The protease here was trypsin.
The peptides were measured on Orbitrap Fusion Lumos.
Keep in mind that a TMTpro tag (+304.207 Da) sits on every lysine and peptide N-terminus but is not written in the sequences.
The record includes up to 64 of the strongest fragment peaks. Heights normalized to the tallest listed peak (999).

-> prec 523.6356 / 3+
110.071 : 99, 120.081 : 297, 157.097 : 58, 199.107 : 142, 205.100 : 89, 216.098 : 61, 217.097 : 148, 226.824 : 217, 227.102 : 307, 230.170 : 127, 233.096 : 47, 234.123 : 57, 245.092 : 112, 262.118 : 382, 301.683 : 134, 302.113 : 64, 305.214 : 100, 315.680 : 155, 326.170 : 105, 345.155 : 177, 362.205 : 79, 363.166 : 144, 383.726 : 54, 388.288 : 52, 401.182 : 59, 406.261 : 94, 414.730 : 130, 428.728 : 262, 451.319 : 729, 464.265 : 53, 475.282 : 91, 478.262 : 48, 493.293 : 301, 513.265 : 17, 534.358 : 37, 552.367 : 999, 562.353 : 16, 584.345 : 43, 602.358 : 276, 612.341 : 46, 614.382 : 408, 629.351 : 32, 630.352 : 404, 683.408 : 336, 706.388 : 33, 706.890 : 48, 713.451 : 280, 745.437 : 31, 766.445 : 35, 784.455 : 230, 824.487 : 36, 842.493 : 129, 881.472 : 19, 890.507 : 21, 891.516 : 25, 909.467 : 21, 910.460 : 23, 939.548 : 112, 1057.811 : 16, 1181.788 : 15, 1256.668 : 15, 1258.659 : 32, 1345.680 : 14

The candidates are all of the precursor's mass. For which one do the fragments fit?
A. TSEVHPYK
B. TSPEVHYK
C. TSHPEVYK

TSHPEVYK, option C.

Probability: 99%
Annotated peaks: 451.319 = y1 | 614.382 = y2 | 713.451 = y3 | 842.493 = y4 | 939.548 = y5 | 406.261 = b1 | 493.293 = b2 | 630.352 = b3 | 315.680 = b3++ | 428.728 = b5++ | 478.262 = b6++ | 824.487 = y4-H2O | 475.282 = b2-H2O | 612.341 = b3-H2O | 602.358 = a3 | 326.170 = int PEV | 110.071 = imm(H) | 305.214 = whole tag